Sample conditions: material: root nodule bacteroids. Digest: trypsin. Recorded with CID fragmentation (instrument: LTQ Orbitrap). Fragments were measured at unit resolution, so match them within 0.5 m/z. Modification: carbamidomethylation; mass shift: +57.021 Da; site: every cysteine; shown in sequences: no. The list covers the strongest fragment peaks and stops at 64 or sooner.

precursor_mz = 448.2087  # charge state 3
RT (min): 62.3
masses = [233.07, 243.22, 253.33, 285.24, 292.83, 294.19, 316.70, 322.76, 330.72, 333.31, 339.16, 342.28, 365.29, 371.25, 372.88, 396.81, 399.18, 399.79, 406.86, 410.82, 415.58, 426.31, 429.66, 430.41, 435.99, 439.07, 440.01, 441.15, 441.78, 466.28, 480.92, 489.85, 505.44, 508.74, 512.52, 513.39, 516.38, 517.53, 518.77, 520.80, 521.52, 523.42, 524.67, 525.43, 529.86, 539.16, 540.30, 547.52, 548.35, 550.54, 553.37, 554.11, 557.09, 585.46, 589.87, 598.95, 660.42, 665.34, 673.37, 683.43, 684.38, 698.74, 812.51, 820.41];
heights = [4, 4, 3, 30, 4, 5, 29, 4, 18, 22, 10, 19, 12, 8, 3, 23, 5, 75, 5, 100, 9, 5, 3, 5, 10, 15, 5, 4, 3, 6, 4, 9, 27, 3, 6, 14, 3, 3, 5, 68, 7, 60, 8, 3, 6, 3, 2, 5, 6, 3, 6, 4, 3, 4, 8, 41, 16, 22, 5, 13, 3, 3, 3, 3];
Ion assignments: 285.24 = b2+ | 294.19 = y2+ | 330.72 = b5++ | 333.31 = y6-H2O++ | 342.28 = y6++ | 365.29 = y3+ | 410.82 = b6++ | 466.28 = y4+ | 489.85 = b8++ | 513.39 = b4+ | 520.80 = y9-H2O++ | 523.42 = y5+ | 529.86 = y9++ | 660.42 = b5+ | 683.43 = y6+ | 684.38 = y6+ 13C | 820.41 = b6+
Peptide: FHPMFCGTAFK, probability 99%
Calculated mass: 1341.5998 Da; Precursor error: +3.3 ppm; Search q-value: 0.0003; Protein match: Elongation factor G (fusA, B5ZYT2); Species: Rhizobium leguminosarum; Observed mass: 1341.604 Da; Residues whose order the peaks leave open: F1-H2, P3-M4, F10-K11